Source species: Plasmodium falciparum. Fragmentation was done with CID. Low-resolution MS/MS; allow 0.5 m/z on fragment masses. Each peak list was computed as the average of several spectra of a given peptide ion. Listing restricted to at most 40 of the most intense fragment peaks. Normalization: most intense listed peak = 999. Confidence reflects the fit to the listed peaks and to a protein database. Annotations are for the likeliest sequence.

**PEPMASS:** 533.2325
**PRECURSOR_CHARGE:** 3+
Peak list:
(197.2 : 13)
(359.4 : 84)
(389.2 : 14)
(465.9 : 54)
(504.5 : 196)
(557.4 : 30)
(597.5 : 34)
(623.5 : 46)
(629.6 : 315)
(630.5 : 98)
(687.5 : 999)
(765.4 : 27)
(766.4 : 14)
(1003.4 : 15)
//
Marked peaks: 687.5 [y_11++]; 504.5 [y_12+++]; 197.2 [a_2]
First choice: SHYDMNSS[Phospho]PKPVR (about even); or SHYDMNS[Phospho]SPKPVR (less likely); or SHY[Phospho]DMNSSPKPVR (less likely)
Same sequence; the site is what is uncertain.